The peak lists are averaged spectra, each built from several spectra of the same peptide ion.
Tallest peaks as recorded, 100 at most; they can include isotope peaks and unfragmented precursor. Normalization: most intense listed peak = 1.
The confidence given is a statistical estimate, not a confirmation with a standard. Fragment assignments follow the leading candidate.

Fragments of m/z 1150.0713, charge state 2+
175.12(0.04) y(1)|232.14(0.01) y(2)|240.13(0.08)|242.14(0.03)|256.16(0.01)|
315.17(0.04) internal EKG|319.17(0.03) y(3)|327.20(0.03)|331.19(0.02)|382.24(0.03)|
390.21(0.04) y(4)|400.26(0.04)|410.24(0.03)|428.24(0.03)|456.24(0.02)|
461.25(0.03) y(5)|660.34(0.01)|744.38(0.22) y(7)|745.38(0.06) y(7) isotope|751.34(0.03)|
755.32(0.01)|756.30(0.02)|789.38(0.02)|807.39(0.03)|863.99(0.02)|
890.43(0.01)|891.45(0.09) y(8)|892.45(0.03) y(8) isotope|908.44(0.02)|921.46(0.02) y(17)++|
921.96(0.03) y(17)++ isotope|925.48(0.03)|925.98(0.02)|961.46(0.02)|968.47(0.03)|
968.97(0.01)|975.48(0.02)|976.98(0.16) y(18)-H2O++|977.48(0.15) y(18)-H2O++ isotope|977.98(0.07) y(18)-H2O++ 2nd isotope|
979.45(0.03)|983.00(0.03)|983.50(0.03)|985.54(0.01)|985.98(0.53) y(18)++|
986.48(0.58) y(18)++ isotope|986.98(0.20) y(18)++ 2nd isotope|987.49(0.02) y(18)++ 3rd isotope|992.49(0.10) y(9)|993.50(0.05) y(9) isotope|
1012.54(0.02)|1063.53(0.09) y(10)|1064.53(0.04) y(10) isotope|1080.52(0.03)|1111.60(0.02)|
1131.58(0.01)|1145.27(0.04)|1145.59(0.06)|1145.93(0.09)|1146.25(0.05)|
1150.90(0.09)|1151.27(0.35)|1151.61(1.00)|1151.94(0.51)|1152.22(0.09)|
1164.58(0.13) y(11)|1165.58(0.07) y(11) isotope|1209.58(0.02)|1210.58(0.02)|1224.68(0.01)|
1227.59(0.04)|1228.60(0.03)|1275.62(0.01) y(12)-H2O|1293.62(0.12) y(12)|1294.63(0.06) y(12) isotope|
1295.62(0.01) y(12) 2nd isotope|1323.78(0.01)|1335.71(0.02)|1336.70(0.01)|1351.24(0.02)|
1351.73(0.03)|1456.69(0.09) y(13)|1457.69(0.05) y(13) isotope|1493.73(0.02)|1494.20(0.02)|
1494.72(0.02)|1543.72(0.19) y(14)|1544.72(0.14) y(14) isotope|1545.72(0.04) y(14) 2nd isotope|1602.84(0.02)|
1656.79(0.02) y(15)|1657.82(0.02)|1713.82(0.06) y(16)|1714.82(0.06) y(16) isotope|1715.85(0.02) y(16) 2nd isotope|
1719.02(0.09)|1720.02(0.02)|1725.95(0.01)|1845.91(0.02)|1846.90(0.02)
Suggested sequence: EAKEKGISYETATFPWAASGR
Conf.: very high
Theoretical neutral mass: 2298.1281 Da
Intensity explained: 51%
Bond coverage: 17 of 20
Protein match: Dihydrolipoyl dehydrogenase (lpdA, P0A9P0)
Residues: 366-386
Order not shown by the fragments: E1-K3, P15-W16

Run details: Source species: Escherichia coli. MS2 fragmentation method: HCD.